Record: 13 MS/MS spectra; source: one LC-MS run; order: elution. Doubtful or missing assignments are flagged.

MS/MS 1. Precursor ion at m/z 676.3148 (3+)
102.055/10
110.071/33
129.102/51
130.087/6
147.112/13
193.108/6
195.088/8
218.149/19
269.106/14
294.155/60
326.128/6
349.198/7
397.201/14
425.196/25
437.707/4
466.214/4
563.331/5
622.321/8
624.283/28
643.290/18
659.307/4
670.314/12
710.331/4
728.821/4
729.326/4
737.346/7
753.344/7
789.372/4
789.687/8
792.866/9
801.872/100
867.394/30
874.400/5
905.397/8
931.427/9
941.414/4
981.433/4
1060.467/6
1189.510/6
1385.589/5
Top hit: VGHMPSTKEEGHDFQEAK, probability 0.99
Precursor mass error: +0.6 ppm
Order taken from the database: S6-T7, F14-E16
Assignments:
* 102.055 = Imm-E
* 110.071 = Imm-H
* 129.102 = a2
* 130.087 = y1-NH3
* 147.112 = y1
* 195.088 = internal GH
* 218.149 = y2
* 269.106 = internal HM
* 294.155 = b3
* 326.128 = internal GHM
* 397.201 = a4
* 425.196 = b4
* 437.707 = y7²⁺
* 466.214 = y8²⁺
* 622.321 = y5
* 624.283 = y16³⁺
* 643.290 = y17³⁺
* 659.307 = y11²⁺
* 670.314 = precursor-H2O³⁺
* 710.331 = b7
* 737.346 = y6
* 753.344 = y13²⁺
* 792.866 = y14-H2O²⁺
* 801.872 = y14²⁺
* 867.394 = y15²⁺
* 874.400 = y7
* 905.397 = b16²⁺
* 931.427 = y8
* 1060.467 = y9
* 1189.510 = y10

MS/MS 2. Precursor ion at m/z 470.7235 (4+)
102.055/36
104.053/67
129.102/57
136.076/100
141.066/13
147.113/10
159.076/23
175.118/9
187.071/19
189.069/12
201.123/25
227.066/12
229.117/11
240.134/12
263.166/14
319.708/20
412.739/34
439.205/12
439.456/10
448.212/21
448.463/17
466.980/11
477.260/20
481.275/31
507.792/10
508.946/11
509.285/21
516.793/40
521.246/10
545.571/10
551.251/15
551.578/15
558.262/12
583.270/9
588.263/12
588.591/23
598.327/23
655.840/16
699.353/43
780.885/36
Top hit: MGEYSDYATQKARETK via the M+2 peak, probability 0.99
Order taken from the database: M1-G2, T9-T15
Assignments:
* 102.055 = Imm-E
* 104.053 = Imm-M
* 129.102 = y1-H2O
* 136.076 = Imm-Y
* 147.113 = y1
* 159.076 = internal GE-CO
* 187.071 = internal GE
* 189.069 = b2
* 481.275 = y8²⁺
* 507.792 = y9-H2O²⁺
* 516.793 = y9²⁺
* 598.327 = y10²⁺
* 655.840 = y11²⁺
* 699.353 = y12²⁺
* 780.885 = y13²⁺

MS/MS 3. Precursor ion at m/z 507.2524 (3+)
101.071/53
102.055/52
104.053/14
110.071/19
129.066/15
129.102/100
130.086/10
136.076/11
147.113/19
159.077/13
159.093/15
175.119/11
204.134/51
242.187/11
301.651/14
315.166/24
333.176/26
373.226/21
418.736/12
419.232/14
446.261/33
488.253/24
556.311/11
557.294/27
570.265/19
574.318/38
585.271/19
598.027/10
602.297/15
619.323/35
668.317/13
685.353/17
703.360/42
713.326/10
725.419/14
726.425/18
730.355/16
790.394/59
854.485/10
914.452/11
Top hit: KIMDNQSEQLEGK, probability 0.99
Precursor mass error: +0.4 ppm
Order taken from the database: K1-I2
Assignments:
* 101.071 = Imm-Q
* 102.055 = Imm-E
* 104.053 = Imm-M
* 129.102 = y1-H2O
* 130.086 = y1-NH3
* 147.113 = y1
* 204.134 = y2
* 242.187 = b2
* 301.651 = b5²⁺
* 315.166 = y3-H2O
* 333.176 = y3
* 373.226 = b3
* 446.261 = y4
* 488.253 = b4
* 556.311 = y5-H2O
* 557.294 = y5-NH3
* 574.318 = y5
* 585.271 = b5-NH3
* 602.297 = b5
* 685.353 = y6-H2O
* 703.360 = y6
* 713.326 = b6-NH3
* 730.355 = b6
* 790.394 = y7

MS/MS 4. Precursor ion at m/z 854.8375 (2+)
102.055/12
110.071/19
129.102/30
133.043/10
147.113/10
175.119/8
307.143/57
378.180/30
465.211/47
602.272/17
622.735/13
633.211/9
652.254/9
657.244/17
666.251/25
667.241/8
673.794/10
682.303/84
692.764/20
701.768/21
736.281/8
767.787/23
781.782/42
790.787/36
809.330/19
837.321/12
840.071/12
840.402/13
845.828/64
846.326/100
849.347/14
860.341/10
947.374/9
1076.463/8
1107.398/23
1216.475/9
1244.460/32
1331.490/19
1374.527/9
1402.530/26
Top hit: C[+39.9949]SDMRLNSC[+57.0215]HSAC[+57.0215]K, probability 0.70
Assignments:
* 110.071 = Imm-H
* 129.102 = y1-H2O
* 133.043 = Imm-C(cam)
* 147.113 = y1
* 307.143 = y2
* 378.180 = y3
* 465.211 = y4
* 602.272 = y5
* 622.735 = b10²⁺
* 633.211 = b5
* 657.244 = b11-H2O²⁺
* 666.251 = b11²⁺
* 673.794 = y11-NH3²⁺
* 682.303 = y11²⁺
* 692.764 = b12-H2O²⁺
* 701.768 = b12²⁺
* 781.782 = b13²⁺
* 845.828 = precursor-H2O²⁺
* 846.326 = precursor-NH3²⁺
* 860.341 = b7
* 947.374 = b8
* 1076.463 = y9
* 1107.398 = b9
* 1244.460 = b10
* 1331.490 = b11
* 1374.527 = a12
* 1402.530 = b12

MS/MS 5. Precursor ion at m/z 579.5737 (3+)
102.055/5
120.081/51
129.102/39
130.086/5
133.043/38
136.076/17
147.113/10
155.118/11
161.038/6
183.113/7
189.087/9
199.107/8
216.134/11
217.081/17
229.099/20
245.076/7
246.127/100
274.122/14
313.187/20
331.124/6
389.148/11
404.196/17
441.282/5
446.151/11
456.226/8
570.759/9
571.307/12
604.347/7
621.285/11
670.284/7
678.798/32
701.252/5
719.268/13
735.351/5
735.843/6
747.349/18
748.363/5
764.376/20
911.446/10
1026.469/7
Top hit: no confident match

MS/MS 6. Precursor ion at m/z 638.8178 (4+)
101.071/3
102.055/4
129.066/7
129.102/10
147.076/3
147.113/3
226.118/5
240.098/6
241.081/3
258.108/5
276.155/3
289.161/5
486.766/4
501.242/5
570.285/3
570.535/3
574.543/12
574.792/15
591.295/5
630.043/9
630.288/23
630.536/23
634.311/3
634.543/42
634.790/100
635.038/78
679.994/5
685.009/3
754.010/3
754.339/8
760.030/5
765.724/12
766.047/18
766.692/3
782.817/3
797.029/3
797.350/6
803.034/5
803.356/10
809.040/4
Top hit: EQPQQN[+0.9840]EC[+57.0215]QIQKLNALKPDNR, probability 0.15; else EQPQQNEC[+57.0215]QIQKLN[+0.9840]ALKPDNR, probability 0.10; else EQPQQ[+0.9840]NEC[+57.0215]QIQKLNALKPDNR, probability 0.05
Assignments under the best match:
* 101.071 = Imm-Q
* 102.055 = a1
* 240.098 = b2-H2O
* 241.081 = b2-NH3
* 258.108 = b2
* 289.161 = y2
* 501.242 = y4
* 574.543 = y19⁴⁺
* 574.792 = y19⁴⁺+i
* 634.311 = precursor-H2O⁴⁺
* 765.724 = y19³⁺

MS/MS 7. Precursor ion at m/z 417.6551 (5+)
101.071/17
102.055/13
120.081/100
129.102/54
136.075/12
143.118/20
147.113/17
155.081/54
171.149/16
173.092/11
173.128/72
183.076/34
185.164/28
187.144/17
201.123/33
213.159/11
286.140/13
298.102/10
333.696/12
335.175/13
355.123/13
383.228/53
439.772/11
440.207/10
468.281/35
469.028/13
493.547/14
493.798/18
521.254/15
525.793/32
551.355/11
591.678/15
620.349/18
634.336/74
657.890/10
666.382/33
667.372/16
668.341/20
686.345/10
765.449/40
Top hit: no confident match

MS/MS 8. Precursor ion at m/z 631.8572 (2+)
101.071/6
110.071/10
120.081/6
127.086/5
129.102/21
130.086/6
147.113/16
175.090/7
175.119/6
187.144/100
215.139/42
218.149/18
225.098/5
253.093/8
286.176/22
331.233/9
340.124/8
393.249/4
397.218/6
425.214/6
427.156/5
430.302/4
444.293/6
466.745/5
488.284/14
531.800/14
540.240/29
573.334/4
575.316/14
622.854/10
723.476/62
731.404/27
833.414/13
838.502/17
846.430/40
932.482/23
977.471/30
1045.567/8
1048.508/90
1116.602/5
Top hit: LSSHDPPVVLAK, probability 0.99
Precursor mass error: -2.5 ppm
Order taken from the database: P6-V8
Assignments:
* 110.071 = Imm-H
* 129.102 = y1-H2O
* 130.086 = y1-NH3
* 147.113 = y1
* 218.149 = y2
* 331.233 = y3
* 340.124 = internal SHD
* 393.249 = internal PPVV
* 397.218 = a4
* 425.214 = b4
* 427.156 = internal SSHD
* 430.302 = y4
* 466.745 = b9²⁺
* 488.284 = y9²⁺
* 531.800 = y10²⁺
* 540.240 = b5
* 575.316 = y11²⁺
* 622.854 = precursor-H2O²⁺
* 723.476 = y7
* 833.414 = b8
* 838.502 = y8
* 932.482 = b9
* 1045.567 = b10
* 1116.602 = b11

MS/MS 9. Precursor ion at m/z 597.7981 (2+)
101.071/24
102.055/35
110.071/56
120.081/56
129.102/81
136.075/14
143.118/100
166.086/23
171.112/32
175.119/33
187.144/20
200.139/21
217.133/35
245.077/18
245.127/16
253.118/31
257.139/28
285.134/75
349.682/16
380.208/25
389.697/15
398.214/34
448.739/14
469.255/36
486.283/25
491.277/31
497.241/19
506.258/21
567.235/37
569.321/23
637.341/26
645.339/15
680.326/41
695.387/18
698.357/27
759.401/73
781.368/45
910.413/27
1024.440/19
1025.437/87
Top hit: QVKNNNPFSF, probability 0.70
Assignments:
* 101.071 = a1
* 120.081 = Imm-F
* 166.086 = y1
* 200.139 = a2
* 253.118 = y2
* 349.682 = b6²⁺
* 389.697 = b7-NH3²⁺
* 497.241 = y4
* 506.258 = b9-H2O²⁺
* 698.357 = b6

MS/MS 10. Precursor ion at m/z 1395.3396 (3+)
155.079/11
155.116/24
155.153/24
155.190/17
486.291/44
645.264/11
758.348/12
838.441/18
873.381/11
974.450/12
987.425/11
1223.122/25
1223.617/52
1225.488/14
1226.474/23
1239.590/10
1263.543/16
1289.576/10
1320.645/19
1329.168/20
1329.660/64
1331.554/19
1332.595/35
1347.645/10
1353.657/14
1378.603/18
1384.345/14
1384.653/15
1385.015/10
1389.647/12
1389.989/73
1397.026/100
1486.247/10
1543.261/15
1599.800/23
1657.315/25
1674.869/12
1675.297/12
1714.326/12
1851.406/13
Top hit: LNEC[+57.0215]QLNNLNALEPDHRVESEGGLIQTWN[+0.9840]SQHPELK, probability 0.50; else LNEC[+57.0215]QLNNLNALEPDHRVESEGGLIQ[+0.9840]TWNSQHPELK, probability 0.15
Assignments under the best match:
* 486.291 = y4
* 645.264 = b5
* 758.348 = b6
* 838.441 = y7
* 1223.617 = y21²⁺
* 1320.645 = y23-H2O²⁺
* 1329.660 = y23²⁺
* 1389.647 = precursor-NH3³⁺
* 1486.247 = y26²⁺
* 1543.261 = y27²⁺
* 1599.800 = y28²⁺

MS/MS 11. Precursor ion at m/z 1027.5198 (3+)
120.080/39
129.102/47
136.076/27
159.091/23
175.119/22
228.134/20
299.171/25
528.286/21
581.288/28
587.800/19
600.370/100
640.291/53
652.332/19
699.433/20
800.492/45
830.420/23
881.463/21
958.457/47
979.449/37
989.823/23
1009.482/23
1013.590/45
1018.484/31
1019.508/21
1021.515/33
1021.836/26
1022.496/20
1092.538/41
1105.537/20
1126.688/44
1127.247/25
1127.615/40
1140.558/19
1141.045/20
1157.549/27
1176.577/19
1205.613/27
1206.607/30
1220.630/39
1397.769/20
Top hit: LPEDANPNQISC[+57.0215]TLEN[+0.9840]GVLNVTVPKVEK via the M+1 peak, probability 0.85
Order taken from the database: L1-N6, P7-Q9, S11-V18, N20-V21, P24-K28
Assignments:
* 129.102 = y1-H2O
* 600.370 = y5
* 640.291 = b6
* 699.433 = y6
* 800.492 = y7
* 979.449 = b9
* 1013.590 = y9
* 1021.515 = precursor-NH3³⁺
* 1092.538 = b10
* 1126.688 = y10
* 1220.630 = y22²⁺

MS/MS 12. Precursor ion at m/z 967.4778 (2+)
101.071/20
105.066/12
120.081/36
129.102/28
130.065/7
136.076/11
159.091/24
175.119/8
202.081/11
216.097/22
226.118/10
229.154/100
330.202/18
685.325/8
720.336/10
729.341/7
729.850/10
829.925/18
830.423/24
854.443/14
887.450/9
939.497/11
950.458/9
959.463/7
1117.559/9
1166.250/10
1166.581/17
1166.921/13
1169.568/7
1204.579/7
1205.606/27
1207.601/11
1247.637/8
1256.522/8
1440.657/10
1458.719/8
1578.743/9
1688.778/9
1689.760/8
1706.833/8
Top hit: QFQNQDIFHDLAFTPL, probability 0.70
Assignments:
* 101.071 = a1
* 120.081 = Imm-F
* 229.154 = y2
* 330.202 = y3
* 685.325 = b11-NH3²⁺
* 720.336 = b12-H2O²⁺
* 729.341 = b12²⁺
* 829.925 = y14²⁺
* 830.423 = y14²⁺+i
* 1256.522 = b10-NH3
* 1440.657 = b12-NH3
* 1688.778 = b14-NH3

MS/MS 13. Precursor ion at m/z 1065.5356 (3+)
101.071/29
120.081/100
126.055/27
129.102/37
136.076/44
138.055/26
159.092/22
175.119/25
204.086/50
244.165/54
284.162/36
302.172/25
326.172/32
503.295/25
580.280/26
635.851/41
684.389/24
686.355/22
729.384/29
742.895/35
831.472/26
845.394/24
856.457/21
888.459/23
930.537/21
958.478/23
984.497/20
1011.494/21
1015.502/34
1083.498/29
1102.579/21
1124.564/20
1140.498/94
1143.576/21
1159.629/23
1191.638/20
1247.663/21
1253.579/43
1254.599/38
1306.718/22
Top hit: VAAATGGTVQTSVNNIIDEVLGTC[+57.0215]EIFEER via the M+1 peak, probability 0.60
Assignments:
* 101.071 = Imm-Q
* 120.081 = Imm-F
* 175.119 = y1
* 580.280 = y4
* 856.457 = b10
* 1083.498 = y8
* 1140.498 = y9
* 1253.579 = y10

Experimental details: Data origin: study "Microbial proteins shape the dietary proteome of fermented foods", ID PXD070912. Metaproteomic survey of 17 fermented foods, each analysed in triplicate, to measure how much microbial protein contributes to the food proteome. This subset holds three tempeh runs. Sample conditions: material: tempeh; extract: SDS lysate, S-Trap tryptic peptides. enzyme=trypsin. Tandem mass spectra were obtained on Orbitrap Exploris 480 by means of HCD fragmentation.